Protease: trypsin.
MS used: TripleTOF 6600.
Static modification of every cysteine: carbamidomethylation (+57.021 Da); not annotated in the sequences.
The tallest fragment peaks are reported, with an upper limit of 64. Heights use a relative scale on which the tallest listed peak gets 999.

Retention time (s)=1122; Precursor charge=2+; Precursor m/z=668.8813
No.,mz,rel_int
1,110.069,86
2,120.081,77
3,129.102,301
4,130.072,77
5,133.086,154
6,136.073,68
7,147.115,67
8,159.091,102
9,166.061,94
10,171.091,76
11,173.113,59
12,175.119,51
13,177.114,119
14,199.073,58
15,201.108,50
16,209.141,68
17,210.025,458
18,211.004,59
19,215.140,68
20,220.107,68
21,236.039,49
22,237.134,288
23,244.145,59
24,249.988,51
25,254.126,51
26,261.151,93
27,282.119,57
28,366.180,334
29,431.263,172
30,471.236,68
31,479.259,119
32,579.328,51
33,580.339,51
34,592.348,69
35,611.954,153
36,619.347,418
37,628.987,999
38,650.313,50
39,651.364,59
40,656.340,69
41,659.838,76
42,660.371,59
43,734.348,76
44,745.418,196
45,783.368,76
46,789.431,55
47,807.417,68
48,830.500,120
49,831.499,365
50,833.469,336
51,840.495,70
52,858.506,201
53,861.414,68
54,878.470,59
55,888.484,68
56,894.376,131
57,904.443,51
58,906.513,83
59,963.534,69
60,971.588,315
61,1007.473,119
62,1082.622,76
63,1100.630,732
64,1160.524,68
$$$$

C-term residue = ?
Lysine (K).

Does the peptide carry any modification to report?
No modifications to list.

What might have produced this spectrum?
VHELLNTVGLNK - secure

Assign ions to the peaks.
y1 147.12; y2 261.15; y4 431.26; y7 745.42; y8 858.51; y9 971.59; y10 1100.63; y11++ 619.35; b2 237.13; b3 366.18; b4 479.26; b5 592.35; b8 906.51; b9 963.53; y1-H2O 129.10; y8-H2O 840.50; y10-H2O 1082.62; b7-H2O 789.43; b8-H2O 888.48; a2 209.14; p-NH3++ 660.37; immonium H 110.07